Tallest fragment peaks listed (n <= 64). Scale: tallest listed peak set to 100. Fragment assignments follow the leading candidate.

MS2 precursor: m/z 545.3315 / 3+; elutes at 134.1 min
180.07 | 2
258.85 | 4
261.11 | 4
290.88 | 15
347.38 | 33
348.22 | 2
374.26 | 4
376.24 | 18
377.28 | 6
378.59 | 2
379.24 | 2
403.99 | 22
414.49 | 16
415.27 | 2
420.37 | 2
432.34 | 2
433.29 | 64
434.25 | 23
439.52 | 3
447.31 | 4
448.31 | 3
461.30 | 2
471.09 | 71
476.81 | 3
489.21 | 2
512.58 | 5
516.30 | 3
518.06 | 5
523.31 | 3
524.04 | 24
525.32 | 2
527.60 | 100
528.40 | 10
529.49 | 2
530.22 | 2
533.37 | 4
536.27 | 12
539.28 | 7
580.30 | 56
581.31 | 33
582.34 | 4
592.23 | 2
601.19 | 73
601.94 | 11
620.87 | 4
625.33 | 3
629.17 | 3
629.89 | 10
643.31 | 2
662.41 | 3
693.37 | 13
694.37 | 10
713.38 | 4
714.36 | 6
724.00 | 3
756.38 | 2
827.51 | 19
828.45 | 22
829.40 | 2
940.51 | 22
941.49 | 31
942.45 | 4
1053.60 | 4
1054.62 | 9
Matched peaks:
b8²⁺: 527.60
b9²⁺: 601.19
b7²⁺: 471.09
y2: 433.29
y3: 580.30
y4²⁺: 347.38
y2+i: 434.25
b7: 940.51
y5²⁺: 403.99
b6: 827.51
y1: 376.24
b6²⁺: 414.49
y3²⁺: 290.88
y4: 693.37
y1+i: 377.28
b8: 1053.60
b5: 756.38
Ranked matches:
#1 [TMT6plex]-LLDQGALLM[Oxidation]GK[TMT6plex] isolated at M+1 (90%)
#2 [TMT6plex]-IAGQDLRAGFK[TMT6plex] (10%)
More than one sequence is compatible with the scan.
Monoisotopic mass: 1631.9686 Da
Cleavages seen: 6 of 10
Order not shown by the fragments: L1-G5

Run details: The sample comes from Homo sapiens. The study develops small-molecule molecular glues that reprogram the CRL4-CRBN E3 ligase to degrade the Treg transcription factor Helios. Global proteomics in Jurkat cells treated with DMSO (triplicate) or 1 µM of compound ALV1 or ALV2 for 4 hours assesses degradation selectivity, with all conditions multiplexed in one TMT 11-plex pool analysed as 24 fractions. Conditions of this sample: run type: fraction series; strain: Jurkat; material: cells; health: T-cell acute lymphoblastic leukemia cell line; time: 4 hours; tmt channels: vehicle (DMSO) x3, ALV1 1 µM, ALV2 1 µM; fraction: 1. Proteins were cut into peptides with trypsin. For these measurements the instrument was Orbitrap Fusion Lumos and fragmentation was done by CID. Fragment masses are of low resolution, good to about 0.5 m/z.